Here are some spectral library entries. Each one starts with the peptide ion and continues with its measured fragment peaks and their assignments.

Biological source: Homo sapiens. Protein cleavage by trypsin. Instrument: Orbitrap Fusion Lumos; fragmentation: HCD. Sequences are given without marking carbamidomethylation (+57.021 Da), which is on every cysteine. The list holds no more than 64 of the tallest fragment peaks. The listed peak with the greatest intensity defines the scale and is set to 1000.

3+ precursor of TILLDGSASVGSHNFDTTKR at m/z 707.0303
(171.076,55),
(175.119,123) y1,
(187.144,792) a2,
(199.180,134) IL-CO internal,
(215.139,469) b2,
(226.119,44),
(227.175,47) IL internal,
(228.134,41),
(240.098,63),
(268.129,66),
(272.172,74),
(309.156,36),
(325.151,80),
(328.223,185) b3,
(342.203,42) LLD internal,
(382.209,52),
(390.203,68),
(422.204,125),
(440.196,65),
(456.191,99),
(469.222,53),
(477.246,54),
(479.225,86),
(496.222,77),
(497.217,54),
(505.309,130) y4,
(534.267,39),
(535.233,37),
(553.244,193),
(576.275,39),
(581.784,66) y10(2+),
(582.274,52),
(592.255,253),
(610.265,266),
(620.334,37) y5,
(631.319,212) y11(2+),
(641.335,47),
(674.833,103) y12(2+),
(679.322,231),
(685.916,60),
(689.307,1000),
(710.351,91) y13(2+),
(753.868,51) y14(2+),
(767.404,54) y6,
(769.395,41),
(773.374,58) y15-H2O(2+),
(782.378,286) y15(2+),
(830.887,55) y16-H2O(2+),
(831.386,90) y16-NH3(2+),
(839.892,492) y16(2+),
(881.447,130) y7,
(887.427,43) y17-H2O(2+),
(887.927,59) y17-NH3(2+),
(896.433,362) y17(2+),
(943.968,46) y18-H2O(2+),
(944.469,74) y18-NH3(2+),
(952.975,434) y18(2+),
(1011.506,37),
(1018.504,114) y8,
(1105.536,89) y9,
(1140.587,53),
(1162.557,350) y10,
(1261.625,95) y11,
(1348.656,112) y12
Probability: 99%

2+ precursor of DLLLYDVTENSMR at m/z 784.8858
(136.075,205) Imm-Y,
(141.102,95),
(155.081,73),
(159.091,79),
(169.097,102),
(169.133,67),
(171.076,133),
(175.118,128) y1,
(178.221,66),
(183.149,114),
(185.092,69),
(187.144,66),
(197.128,88),
(199.107,82),
(199.144,66),
(199.180,119) LL-CO internal,
(201.123,367) a2,
(210.025,75),
(211.144,79),
(215.139,151),
(221.128,63),
(226.118,127),
(227.102,193),
(227.175,93) LL internal,
(229.118,651) b2,
(229.154,164),
(249.123,68),
(267.109,64),
(268.129,92),
(270.108,105),
(298.140,85),
(339.203,79),
(340.187,66),
(342.202,485) b3,
(384.187,167),
(392.182,62) LYD internal,
(438.198,88),
(438.271,68),
(480.210,84),
(507.233,82) y4,
(537.231,164),
(636.277,66) y5,
(672.445,94),
(685.345,90),
(699.343,61),
(707.300,113),
(728.340,67),
(737.325,281) y6,
(748.371,73),
(757.533,61),
(770.374,122),
(808.422,85),
(833.462,248),
(836.392,248) y7,
(861.457,437),
(951.419,583) y8,
(970.990,94),
(1027.534,82),
(1031.526,232),
(1092.558,70),
(1114.482,1000) y9,
(1124.517,71),
(1227.567,428) y10,
(1340.656,76) y11
Probability: 99%

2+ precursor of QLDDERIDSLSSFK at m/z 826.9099
(147.113,226) y1,
(171.076,49),
(171.149,45),
(175.119,45),
(197.128,80),
(199.144,69),
(207.113,41),
(214.155,118) a2,
(242.150,53) b2,
(276.171,44) y2-H2O,
(294.181,246) y2,
(381.213,154) y3,
(454.194,58) b4-H2O,
(468.245,181) y4,
(591.312,186) y10(2+),
(627.802,55) b11-H2O(2+),
(648.825,107) y11(2+),
(653.307,52),
(662.312,116),
(668.361,146) y6,
(671.319,57) b12-H2O(2+),
(783.389,55) y7,
(808.900,92),
(809.395,146),
(817.904,630) parent-H2O(2+),
(818.400,1000) parent-NH3(2+),
(870.432,40) b7,
(896.470,45) y8,
(967.449,55) b8-H2O,
(968.434,126) b8-NH3,
(985.458,175) b8,
(1037.455,48),
(1052.572,39) y9,
(1055.465,119) b9-NH3,
(1068.490,85),
(1069.493,181),
(1072.490,74) b9,
(1140.556,39),
(1157.578,68) a10,
(1168.550,85) b10-NH3,
(1181.615,107) y10,
(1185.575,112) b10,
(1237.575,55),
(1240.558,43),
(1254.597,60) b11-H2O,
(1255.588,62) b11-NH3,
(1272.605,108) b11,
(1296.638,57) y11,
(1313.632,41),
(1314.622,74),
(1323.617,46),
(1324.606,81),
(1331.641,56) a12,
(1341.627,118) b12-H2O,
(1342.618,135) b12-NH3,
(1354.600,63),
(1359.637,144) b12,
(1411.668,111) y12,
(1453.667,45),
(1461.691,63),
(1478.710,110) a13,
(1489.684,54) b13-NH3,
(1506.706,105) b13,
(1524.734,50)
Probability: 99%

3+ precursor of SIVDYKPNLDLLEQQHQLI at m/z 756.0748
(173.128,1000) a2,
(201.123,402) b2,
(215.103,38) VD internal,
(266.125,71) QH internal,
(292.166,129) YK internal,
(300.192,55) b3,
(377.157,33),
(378.166,39) VDY internal,
(394.184,44) QQH internal,
(415.219,51) b4,
(440.215,59) PNLD internal,
(505.216,42),
(510.304,103) y4,
(553.297,40) PNLDL internal,
(568.309,35),
(578.283,42) b5,
(620.352,34),
(633.275,41),
(638.363,33) y5,
(645.339,45),
(651.285,88),
(681.393,41),
(731.375,79),
(748.408,41),
(749.399,59) y6-NH3,
(764.369,110),
(766.421,54) y6,
(780.924,30) y13(2+),
(804.411,30),
(804.915,36),
(845.467,33),
(846.400,66),
(847.935,34),
(861.446,34),
(862.429,40),
(877.453,127) y7-H2O,
(895.463,162) y7,
(911.460,75),
(911.962,109),
(918.479,33),
(926.501,40) y15(2+),
(945.469,134),
(954.504,40),
(959.487,42),
(968.002,39),
(968.504,71),
(984.013,38) y16(2+),
(991.528,36) y8-NH3,
(1008.547,91) y8,
(1011.519,60) b17(2+),
(1025.537,43),
(1033.548,89) y17(2+),
(1058.553,67),
(1068.560,31),
(1121.632,41) y9,
(1145.584,207) b10,
(1188.601,35),
(1236.657,39) y10,
(1258.667,114) b11,
(1300.659,30),
(1316.660,98),
(1429.742,74),
(1543.814,60) y13-NH3,
(1560.836,160) y13
Probability: 99%

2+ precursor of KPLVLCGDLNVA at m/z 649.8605
(120.081,233),
(128.071,128),
(129.102,480),
(133.043,74) Imm-C(cam),
(136.076,205),
(145.097,251),
(147.113,75),
(163.108,163),
(167.081,109),
(171.076,112),
(171.113,85) y2-H2O,
(173.128,101),
(175.119,81),
(185.092,75),
(186.124,157),
(189.123,170) y2,
(199.108,70),
(201.123,93),
(213.087,81),
(214.118,74),
(215.139,79),
(224.103,142),
(228.134,111),
(285.119,113),
(291.166,95),
(301.151,84),
(310.213,72) PLV internal,
(333.087,93) CGD internal,
(382.172,154),
(392.214,89),
(414.235,94),
(438.308,219) b4,
(442.239,76) b8(2+),
(446.170,81) LCGD internal,
(480.191,91),
(524.247,68),
(551.392,162) b5,
(555.802,87) b10(2+),
(601.295,128),
(605.338,87) b11(2+),
(623.284,76),
(640.814,80),
(641.311,135),
(710.326,92),
(711.328,128),
(711.422,94) b6,
(729.340,103),
(755.373,70),
(771.472,226),
(794.343,128),
(815.383,101),
(883.470,483) b8,
(884.559,103),
(907.427,103),
(917.468,197),
(944.426,126),
(967.398,105),
(996.554,381) b9,
(1057.510,243),
(1093.574,100) b10-NH3,
(1110.596,1000) b10,
(1112.667,75),
(1136.531,117),
(1201.582,80)
Probability: 99%

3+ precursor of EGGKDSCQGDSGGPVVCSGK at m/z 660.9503
(155.081,135) GP internal,
(159.076,137) a2,
(169.133,104),
(187.071,116) b2,
(242.113,116),
(281.124,114),
(291.166,153) y3,
(299.135,139) SGGP internal,
(373.697,590) y7(2+),
(402.208,155) y8(2+),
(451.196,591) y4,
(469.203,165) b5-H2O,
(475.232,91),
(511.754,275),
(540.264,224),
(550.265,628) y5,
(556.236,197) b6-H2O,
(563.778,199),
(573.263,116),
(588.276,107),
(588.777,879),
(592.288,174),
(592.947,93),
(597.311,115),
(598.618,673),
(598.953,1000),
(611.278,97),
(632.306,145) y6-NH3,
(649.334,211) y6,
(651.815,464),
(668.299,143),
(704.843,114),
(708.349,115),
(716.267,236) b7-H2O,
(733.291,100),
(733.355,147),
(733.856,168),
(734.285,93),
(738.377,199),
(739.380,310),
(746.386,738) y7,
(769.374,94),
(795.399,204),
(796.402,336),
(803.407,408) y8,
(844.324,101) b8-H2O,
(859.426,100),
(860.429,681) y9,
(897.423,505),
(897.924,709),
(947.460,569) y10,
(1003.502,117),
(1004.503,192),
(1016.372,130) b10-H2O,
(1021.498,107),
(1022.500,370),
(1029.495,235),
(1062.488,212) y11,
(1079.523,227),
(1119.508,322) y12,
(1166.554,350),
(1183.569,98),
(1217.446,107) b13-H2O,
(1235.459,91) b13
Probability: 99%